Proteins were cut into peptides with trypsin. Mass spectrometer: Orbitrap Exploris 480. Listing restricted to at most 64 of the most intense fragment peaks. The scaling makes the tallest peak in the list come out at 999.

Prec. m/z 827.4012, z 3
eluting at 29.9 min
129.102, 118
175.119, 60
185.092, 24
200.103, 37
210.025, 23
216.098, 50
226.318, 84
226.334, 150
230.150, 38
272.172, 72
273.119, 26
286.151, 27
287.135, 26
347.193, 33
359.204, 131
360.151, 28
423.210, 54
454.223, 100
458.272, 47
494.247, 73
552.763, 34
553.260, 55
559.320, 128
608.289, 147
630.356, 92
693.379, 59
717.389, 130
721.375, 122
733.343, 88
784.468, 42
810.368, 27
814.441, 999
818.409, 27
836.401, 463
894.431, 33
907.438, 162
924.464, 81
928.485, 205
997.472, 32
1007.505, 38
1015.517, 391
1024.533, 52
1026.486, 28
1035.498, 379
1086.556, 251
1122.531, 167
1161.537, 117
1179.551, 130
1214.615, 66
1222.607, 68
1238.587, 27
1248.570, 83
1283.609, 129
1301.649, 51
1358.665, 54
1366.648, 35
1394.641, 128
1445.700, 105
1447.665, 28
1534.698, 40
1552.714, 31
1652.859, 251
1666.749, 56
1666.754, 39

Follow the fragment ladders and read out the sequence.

A neutral mass of 2479.182 Da follows from the precursor at m/z 827.4012 with charge 3+.

The y series goes from the C-terminus, and its starting value is water plus a proton (19.018):
y1 175.119: +156.101 = R
y2 272.172: +97.053 = P
y3 359.204: +87.032 = S
y4 458.272: +99.068 = V
y5 559.320: +101.048 = T
y6 630.356: +71.036 = A
y7 717.389: +87.033 = S
y8 814.441: +97.052 = P
y9 928.485: +114.044 = N
y10 1015.517: +87.032 = S
y11 1086.556: +71.039 = A
y12 1214.615: +128.059 = Q
y13 1301.649: +87.034 = S
y14 1358.665: +57.016 = G
y15 1445.700: +87.035 = S
Between the last y ion and the whole peptide (MH+): 1034.49 = a stretch of undetermined residues

The b ions, taken from the N-terminus, build up from a proton (1.007):
b2 286.151: +285.144 = a mass that would fit E + R, or V + W
b3 423.210: +137.059 = H
b4 494.247: +71.037 = A
b5 608.289: +114.042 = N
b6 721.375: +113.086 = L/I
b7 836.401: +115.026 = D
b8 907.438: +71.037 = A
b9 1035.498: +128.060 = Q
b10 1122.531: +87.033 = S
b11 1179.551: +57.020 = G
b13 1394.641: +215.090 = a mass that would fit N + T, or Q + S
b15 1552.714: +158.073 = a mass that would fit A + S, or G + T
b16 1666.754: +114.040 = N

Partial sequence: [285.144]HANLDAQSGSQASNPSATVSPR. Each L may be isoleucine.

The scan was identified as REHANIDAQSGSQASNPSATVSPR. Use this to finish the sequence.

RE accounts for the 285.144 gap (calc. 285.144).
The whole peptide comes to 2479.180 Da, against 2479.182 measured.

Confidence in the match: 99%
Peak annotations:
175.119	y1
185.092	int(PS)
200.103	int(AQ)
216.098	int(QS)
272.172	y2
273.119	int(QSG)
286.151	b2
287.135	int(AQS)
359.204	y3
360.151	int(QSGS)
423.210	b3
454.223	b8++
458.272	y4
494.247	b4
552.763	b10-H2O++
553.260	b10-NH3++
559.320	y5
608.289	b5
630.356	y6
693.379	a6
717.389	y7
721.375	b6
733.343	b14++
814.441	y8
836.401	b7
907.438	b8
928.485	y9
1007.505	a9
1015.517	y10
1035.498	b9
1086.556	y11
1122.531	b10
1161.537	b11-H2O
1179.551	b11
1214.615	y12
1248.570	b12-H2O
1301.649	y13
1358.665	y14
1366.648	a13
1394.641	b13
1445.700	y15
1447.665	b14-H2O
1534.698	b15-H2O
1552.714	b15
1666.754	b16